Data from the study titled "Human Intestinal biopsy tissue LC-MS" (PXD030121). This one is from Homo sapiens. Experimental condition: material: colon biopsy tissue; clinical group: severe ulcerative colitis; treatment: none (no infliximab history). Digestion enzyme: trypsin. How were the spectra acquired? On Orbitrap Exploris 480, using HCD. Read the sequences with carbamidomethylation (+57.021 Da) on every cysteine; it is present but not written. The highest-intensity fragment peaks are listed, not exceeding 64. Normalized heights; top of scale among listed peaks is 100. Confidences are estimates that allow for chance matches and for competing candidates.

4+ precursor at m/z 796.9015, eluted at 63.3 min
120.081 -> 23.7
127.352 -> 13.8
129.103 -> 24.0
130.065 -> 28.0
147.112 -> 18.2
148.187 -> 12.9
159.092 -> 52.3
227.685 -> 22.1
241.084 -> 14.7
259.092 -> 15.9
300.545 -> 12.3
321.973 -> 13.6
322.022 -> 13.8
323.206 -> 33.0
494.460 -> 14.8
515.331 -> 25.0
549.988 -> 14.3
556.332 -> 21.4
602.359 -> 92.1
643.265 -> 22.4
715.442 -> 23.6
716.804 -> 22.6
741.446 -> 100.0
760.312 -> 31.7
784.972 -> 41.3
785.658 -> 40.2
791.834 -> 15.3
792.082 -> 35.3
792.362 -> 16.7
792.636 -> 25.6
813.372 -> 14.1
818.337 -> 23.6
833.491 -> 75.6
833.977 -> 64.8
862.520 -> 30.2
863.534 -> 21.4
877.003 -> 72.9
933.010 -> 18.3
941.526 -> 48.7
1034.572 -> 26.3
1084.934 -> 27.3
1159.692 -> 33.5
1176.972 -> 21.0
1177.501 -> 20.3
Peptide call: EEKDKDDQEWESPSPPKPTVFISGVIAR
Conf.: good, 90%
Mods: none | Formula: C141H218N36O48 | Theoretical neutral mass: 3183.5724 Da | Intensity explained: 62% | Bonds covered: 12 of 27 | Organism: Homo sapiens | Residues whose order the peaks leave open: K3-E9, P15-K17, P18-V20, G24-R28
Matched peaks:
mz,ion
120.08,immonium F
159.09,immonium W
241.08,b2-H2O
259.09,b2
323.21,internal PPK
515.33,y5
602.36,y6
643.27,b10-H2O++
715.44,y7
716.80,b11++
741.45,y14++
760.31,b12++
784.97,y15++
792.64,precursor-NH3++++
833.49,y16++
862.52,y8
877.00,y17++
933.01,y18-NH3++
941.53,y18++
1034.57,y19++
1159.69,y11